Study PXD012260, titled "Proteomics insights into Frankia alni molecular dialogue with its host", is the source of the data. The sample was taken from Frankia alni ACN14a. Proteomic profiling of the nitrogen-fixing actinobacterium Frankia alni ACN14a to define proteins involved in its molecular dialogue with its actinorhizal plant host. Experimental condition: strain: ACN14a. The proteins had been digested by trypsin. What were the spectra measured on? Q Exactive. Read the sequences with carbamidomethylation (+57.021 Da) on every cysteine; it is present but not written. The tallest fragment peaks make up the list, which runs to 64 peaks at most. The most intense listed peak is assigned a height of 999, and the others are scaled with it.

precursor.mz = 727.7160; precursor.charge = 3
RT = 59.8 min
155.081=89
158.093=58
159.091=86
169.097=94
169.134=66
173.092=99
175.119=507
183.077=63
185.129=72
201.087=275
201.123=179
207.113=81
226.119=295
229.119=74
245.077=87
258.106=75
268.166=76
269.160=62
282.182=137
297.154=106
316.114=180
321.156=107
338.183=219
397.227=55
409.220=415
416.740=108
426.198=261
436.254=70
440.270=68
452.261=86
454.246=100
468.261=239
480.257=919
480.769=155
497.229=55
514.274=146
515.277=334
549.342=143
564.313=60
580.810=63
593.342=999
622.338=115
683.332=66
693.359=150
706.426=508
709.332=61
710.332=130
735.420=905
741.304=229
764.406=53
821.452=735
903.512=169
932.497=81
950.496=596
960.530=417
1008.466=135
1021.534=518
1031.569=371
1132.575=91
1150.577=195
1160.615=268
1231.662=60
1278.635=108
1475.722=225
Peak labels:
155.081  internal PG
158.093  y1-NH3
159.091  immonium W
169.097  internal AP
173.092  internal AE-CO
175.119  y1
183.077  internal AE-H2O
185.129  internal LA
201.087  internal AE
201.123  internal DI-CO
226.119  internal APG
229.119  internal DI
245.077  internal ED
268.166  internal PGL
282.182  internal PLA
297.154  internal PAGA
316.114  internal AED
321.156  y2-NH3
338.183  y2
397.227  b3
409.220  y3
426.198  internal PAGAE
436.254  internal PLAPG
440.270  a4
468.261  b4
480.257  y4
549.342  internal PLAPGL
593.342  y5
622.338  b6
706.426  y6
735.420  b7
821.452  y7
903.512  b9
950.496  y8
960.530  b10
1021.534  y9
1031.569  b11
1132.575  y10-H2O
1150.577  y10
1160.615  b12
1278.635  y12
1475.722  b15
Peptide call: WPLAPGLPAGAEAEDILAAYR (prob. 0.65); PWLAPGLPAGAEAEDILAAYR (prob. 0.30)
Two adjacent residues could be the other way round.
Measured neutral mass: 2180.126 Da